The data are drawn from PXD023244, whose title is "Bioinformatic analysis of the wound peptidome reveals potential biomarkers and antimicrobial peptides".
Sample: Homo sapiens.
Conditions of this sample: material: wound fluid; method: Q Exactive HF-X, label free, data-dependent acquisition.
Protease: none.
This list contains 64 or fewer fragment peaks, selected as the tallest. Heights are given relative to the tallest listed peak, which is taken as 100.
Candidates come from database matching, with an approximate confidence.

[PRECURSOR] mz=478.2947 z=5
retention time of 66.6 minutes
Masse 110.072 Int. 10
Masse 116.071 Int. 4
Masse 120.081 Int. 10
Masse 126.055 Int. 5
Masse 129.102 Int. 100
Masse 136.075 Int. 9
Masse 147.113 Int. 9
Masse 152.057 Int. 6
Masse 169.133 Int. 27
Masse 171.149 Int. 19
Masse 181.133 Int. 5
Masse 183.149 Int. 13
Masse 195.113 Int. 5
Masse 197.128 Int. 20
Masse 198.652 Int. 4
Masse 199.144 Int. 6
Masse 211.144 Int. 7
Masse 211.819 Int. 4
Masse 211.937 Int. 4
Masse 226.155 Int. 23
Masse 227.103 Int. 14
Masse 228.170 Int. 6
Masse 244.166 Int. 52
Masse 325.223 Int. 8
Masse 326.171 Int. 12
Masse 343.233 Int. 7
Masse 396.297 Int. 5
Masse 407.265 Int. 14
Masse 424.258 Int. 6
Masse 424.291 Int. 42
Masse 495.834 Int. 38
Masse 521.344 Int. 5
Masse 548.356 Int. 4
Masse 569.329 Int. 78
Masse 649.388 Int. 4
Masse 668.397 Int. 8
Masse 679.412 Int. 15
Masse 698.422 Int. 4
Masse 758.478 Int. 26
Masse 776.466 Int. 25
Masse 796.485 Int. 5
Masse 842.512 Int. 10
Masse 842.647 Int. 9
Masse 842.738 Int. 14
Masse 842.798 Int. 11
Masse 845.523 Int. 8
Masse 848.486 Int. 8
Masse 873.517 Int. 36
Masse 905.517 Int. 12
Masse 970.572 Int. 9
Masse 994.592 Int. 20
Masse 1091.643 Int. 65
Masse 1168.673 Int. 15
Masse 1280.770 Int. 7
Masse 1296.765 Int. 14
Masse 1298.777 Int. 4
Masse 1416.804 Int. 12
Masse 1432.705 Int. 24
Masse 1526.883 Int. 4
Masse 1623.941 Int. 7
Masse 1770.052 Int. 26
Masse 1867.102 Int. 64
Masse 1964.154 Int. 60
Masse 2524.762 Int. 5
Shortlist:
* KVPVPPPKKPEVPPTKVPEVPK (very high)
Mods: none
Cleavages seen: 14 of 21
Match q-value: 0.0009
Organism: Homo sapiens
Order not shown by the fragments: K1-V2, P7-K9, P10-V12, P14-T15, P18-E19
Peak annotations: y1-H2O (129.102) | y5 (569.329) | y10 (1091.643) | y17 (1867.102) | y18 (1964.154) | y2 (244.166) | b4 (424.291) | int. VP-CO (169.133) | y16 (1770.052) | y2-H2O (226.155) | y9 (994.592) | int. VP (197.128) | int. PKKPEV (679.412) | int. PE (227.103) | b4-NH3 (407.265) | int. PEV (326.171) | y13 (1416.804) | y1 (147.113) | b3 (325.223) | y6 (668.397) | y3 (343.233) | b2-NH3 (211.144) | b2 (228.170) | int. PPTK (424.258) | b5 (521.344) | a4 (396.297) | int. PP (195.113) | y7 (796.485) | b7-NH3 (698.422) | y14-H2O (1526.883) | int. PPPKK (548.356)